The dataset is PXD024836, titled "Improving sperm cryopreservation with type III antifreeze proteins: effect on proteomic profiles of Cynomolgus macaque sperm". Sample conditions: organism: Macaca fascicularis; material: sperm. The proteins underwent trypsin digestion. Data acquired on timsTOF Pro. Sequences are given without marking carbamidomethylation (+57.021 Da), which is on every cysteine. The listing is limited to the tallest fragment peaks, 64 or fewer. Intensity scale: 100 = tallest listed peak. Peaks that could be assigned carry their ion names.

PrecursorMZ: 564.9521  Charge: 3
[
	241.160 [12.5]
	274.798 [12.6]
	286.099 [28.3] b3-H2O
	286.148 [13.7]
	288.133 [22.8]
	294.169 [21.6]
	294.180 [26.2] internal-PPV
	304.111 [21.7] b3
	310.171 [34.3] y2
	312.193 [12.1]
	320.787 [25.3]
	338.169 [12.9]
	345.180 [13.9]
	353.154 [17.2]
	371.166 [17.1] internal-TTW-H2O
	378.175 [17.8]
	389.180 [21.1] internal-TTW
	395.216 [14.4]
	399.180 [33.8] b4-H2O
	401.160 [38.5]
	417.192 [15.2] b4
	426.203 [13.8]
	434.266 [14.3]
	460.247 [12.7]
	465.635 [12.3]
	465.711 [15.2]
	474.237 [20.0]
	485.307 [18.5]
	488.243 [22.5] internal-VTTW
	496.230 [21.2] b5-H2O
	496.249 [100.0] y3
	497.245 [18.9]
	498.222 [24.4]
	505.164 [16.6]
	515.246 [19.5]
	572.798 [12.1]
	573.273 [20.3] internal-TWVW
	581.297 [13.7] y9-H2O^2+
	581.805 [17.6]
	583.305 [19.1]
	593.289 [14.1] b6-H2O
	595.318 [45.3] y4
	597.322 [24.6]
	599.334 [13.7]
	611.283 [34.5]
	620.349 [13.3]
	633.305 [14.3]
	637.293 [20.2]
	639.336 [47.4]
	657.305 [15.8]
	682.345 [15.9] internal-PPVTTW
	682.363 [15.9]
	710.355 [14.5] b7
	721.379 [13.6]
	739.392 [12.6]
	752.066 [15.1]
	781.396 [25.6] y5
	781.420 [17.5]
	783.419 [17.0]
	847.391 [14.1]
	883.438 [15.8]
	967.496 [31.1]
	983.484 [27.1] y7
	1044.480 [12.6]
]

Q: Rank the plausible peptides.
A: SESLPPVTTWVWYK
Confidence: 0.99
Other candidates: none found

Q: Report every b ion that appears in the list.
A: b3, b4 and b7.